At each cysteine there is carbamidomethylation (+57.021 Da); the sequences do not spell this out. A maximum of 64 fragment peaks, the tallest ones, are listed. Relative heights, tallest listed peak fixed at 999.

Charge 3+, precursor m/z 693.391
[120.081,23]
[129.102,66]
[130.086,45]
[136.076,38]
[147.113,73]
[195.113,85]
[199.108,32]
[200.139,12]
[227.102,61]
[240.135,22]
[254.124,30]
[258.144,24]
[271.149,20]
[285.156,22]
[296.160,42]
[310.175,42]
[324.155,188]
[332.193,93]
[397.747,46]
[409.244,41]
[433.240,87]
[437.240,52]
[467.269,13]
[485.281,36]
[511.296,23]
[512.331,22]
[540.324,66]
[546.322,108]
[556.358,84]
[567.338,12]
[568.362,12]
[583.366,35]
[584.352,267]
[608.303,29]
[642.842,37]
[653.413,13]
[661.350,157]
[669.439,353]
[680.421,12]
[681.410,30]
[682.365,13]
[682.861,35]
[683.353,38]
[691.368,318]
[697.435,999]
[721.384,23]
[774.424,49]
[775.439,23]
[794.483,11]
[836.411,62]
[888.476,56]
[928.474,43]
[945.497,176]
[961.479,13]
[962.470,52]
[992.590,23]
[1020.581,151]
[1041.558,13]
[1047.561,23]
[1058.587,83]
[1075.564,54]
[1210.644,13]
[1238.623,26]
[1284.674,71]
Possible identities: {"NRLTVLPPELGNLDLTGQK": "very strong, 99%"}
PTMs: none; Share of listed intensity explained: 83%; Bond coverage: 13 of 18; From protein: Ras suppressor protein 1 (RSU1, Q15404); Observed mass: 2077.151 Da
Peak labels: 147.113 (y1) | 332.193 (y3) | 433.240 (y4) | 546.322 (y5) | 661.350 (y6) | 888.476 (y8) | 945.497 (y9) | 1058.587 (y10) | 1284.674 (y12) | 642.842 (y12++) | 691.368 (y13++) | 271.149 (b2) | 485.281 (b4) | 584.352 (b5) | 697.435 (b6) | 794.483 (b7) | 397.747 (b7++) | 1020.581 (b9) | 567.338 (b10++) | 129.102 (y1-H2O) | 130.086 (y1-NH3) | 258.144 (y2-NH3) | 928.474 (y9-NH3) | 1041.558 (y10-NH3) | 682.365 (y13-H2O++) | 682.861 (y13-NH3++) | 254.124 (b2-NH3) | 467.269 (b4-H2O) | 556.358 (a5) | 669.439 (a6) | 992.590 (a9) | 195.113 (int. PP) | 199.108 (int. PE-CO) | 227.102 (int. PE) | 285.156 (int. LGN) | 324.155 (int. PPE) | 437.240 (int. LPPE) | 608.303 (int. PPELGN)

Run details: Sample source (organism): Homo sapiens. The peptide ions were fragmented by HCD.